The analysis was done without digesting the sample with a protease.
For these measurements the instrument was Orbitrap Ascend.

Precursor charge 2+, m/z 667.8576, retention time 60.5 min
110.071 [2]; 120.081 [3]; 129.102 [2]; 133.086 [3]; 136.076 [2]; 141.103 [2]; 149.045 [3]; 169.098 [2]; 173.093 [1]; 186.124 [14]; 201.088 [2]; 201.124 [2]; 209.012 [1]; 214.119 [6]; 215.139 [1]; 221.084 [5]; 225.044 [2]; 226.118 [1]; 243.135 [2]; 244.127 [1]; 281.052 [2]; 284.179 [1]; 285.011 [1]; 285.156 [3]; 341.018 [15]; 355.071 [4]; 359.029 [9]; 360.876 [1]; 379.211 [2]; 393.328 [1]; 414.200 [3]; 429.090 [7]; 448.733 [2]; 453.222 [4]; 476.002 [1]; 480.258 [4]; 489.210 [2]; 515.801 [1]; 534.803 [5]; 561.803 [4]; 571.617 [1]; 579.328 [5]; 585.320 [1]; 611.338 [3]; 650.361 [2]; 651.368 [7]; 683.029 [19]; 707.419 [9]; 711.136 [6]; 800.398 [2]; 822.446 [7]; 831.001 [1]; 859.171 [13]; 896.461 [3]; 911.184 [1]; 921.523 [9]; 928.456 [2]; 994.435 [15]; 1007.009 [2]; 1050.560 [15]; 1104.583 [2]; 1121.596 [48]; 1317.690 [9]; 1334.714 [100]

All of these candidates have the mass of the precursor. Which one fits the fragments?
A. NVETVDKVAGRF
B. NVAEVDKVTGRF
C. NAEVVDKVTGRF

B
Match counts for b and y ions: 4 for A, 12 for B and 8 for C.

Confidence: confident
Peak annotations: 379.21 (y3+) | 480.26 (y4+) | 579.33 (y5+) | 707.42 (y6+) | 822.45 (y7+) | 921.52 (y8+) | 1050.56 (y9+) | 1121.60 (y10+) | 214.12 (b2+) | 285.16 (b3+) | 414.20 (b4+) | 585.32 (b11++) | 1104.58 (y10-NH3+) | 186.12 (a2+) | 1334.71 (precursor+) | 120.08 (imm(F))